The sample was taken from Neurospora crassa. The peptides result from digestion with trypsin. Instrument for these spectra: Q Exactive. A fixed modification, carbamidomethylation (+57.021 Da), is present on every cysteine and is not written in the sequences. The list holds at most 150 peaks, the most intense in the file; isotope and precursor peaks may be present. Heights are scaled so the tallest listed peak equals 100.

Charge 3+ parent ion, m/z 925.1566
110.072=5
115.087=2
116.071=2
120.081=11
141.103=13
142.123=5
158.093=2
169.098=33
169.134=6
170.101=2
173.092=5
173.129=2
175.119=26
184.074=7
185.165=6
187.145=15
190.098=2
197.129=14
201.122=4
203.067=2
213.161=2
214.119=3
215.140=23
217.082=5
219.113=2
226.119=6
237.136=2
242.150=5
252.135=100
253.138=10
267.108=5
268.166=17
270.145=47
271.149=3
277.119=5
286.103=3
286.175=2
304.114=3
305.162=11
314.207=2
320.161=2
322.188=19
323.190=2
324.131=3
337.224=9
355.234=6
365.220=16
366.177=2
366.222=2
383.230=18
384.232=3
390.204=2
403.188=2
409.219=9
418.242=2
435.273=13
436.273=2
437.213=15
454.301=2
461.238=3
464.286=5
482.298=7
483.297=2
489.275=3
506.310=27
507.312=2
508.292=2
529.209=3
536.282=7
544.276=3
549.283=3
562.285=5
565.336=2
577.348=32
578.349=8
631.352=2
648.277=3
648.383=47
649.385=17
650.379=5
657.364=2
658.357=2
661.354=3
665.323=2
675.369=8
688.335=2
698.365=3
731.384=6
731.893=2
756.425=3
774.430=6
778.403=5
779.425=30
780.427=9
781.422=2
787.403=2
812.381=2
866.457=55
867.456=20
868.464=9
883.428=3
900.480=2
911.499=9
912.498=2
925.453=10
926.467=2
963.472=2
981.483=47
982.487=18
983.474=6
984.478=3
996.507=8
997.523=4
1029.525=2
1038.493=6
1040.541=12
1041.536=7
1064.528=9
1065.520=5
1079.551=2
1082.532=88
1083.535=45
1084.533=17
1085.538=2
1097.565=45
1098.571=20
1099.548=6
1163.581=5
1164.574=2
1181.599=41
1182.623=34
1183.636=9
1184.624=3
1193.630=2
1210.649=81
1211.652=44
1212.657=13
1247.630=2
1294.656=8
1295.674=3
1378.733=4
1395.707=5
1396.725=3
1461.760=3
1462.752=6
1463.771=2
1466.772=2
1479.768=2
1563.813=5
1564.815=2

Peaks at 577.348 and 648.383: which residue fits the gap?
The residue mass of alanine (A) is 71.037, which matches the gap of 71.035.

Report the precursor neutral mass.
The m/z less the proton mass (1.00728), all multiplied by 3, is 2772.448 Da.

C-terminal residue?
Arginine, written R.

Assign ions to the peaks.
175.12 y1; 322.19 y2; 435.27 y3; 506.31 y4; 577.35 y5; 648.38 y6; 779.43 y7; 866.46 y8; 981.48 y9; 1082.53 y10; 1181.60 y11; 698.37 y13++; 1466.77 y14; 1563.81 y15; 215.14 b2; 286.18 b3; 562.29 b5; 675.37 b6; 774.43 b7; 911.50 b8; 1040.54 b9; 1097.57 b10; 549.28 b10++; 1210.65 b11; 1378.73 b13; 1479.77 b14; 158.09 y1-NH3; 305.16 y2-NH3; 418.24 y3-NH3; 489.28 y4-NH3; 631.35 y6-NH3; 963.47 y9-H2O; 1064.53 y10-H2O; 1163.58 y11-H2O; 197.13 b2-H2O; 268.17 b3-H2O; 544.28 b5-H2O; 657.36 b6-H2O; 756.43 b7-H2O; 1079.55 b10-H2O; 1461.76 b14-H2O; 731.38 b14-H2O++; 187.15 a2; 141.10 int(PA-CO); 169.10 int(PA); 173.09 int(TA); 173.13 int(VT-CO); 185.17 int(LV-CO); 201.12 int(VT); 203.07 int(DS); 213.16 int(LV); 214.12 int(AAA); 217.08 int(TD); 219.11 int(AF); 237.14 int(VH); 252.14 int(PAT-H2O); 267.11 int(HE); 270.15 int(PAT); 277.12 int(FE); 286.10 int(TDS-H2O); 304.11 int(TDS); 314.21 int(TLV); 320.16 int(TAF); 324.13 int(HEG); 366.18 int(VHE); 383.23 int(IPAT); 390.20 int(FEL); 437.21 int(HEGI); 461.24 int(AFEL); 482.30 int(PATLV); 110.07 imm H; 120.08 imm F; 170.10 int(PA) isotope; 253.14 int(PAT-H2O) isotope; 271.15 int(PAT) isotope; 323.19 y2 isotope; 384.23 int(IPAT) isotope; 436.27 y3 isotope; 483.30 int(PATLV) isotope; 507.31 y4 isotope; 578.35 y5 isotope; 649.39 y6 isotope; 780.43 y7 isotope; 867.46 y8 isotope; 868.46 y8 2nd isotope; 912.50 b8 isotope; 982.49 y9 isotope; 1041.54 b9 isotope; 1083.54 y10 isotope; 1084.53 y10 2nd isotope; 1085.54 y10 3rd isotope; 1098.57 b10 isotope; 1211.65 b11 isotope; 1212.66 b11 2nd isotope; 1564.82 y15 isotope

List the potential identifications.
LTAFELVHEGIPATLVTDSMAAALFR, probability 99%

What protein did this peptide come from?
Methylthioribose-1-phosphate isomerase (mri-1, Q7S4G7), residues 217 to 242.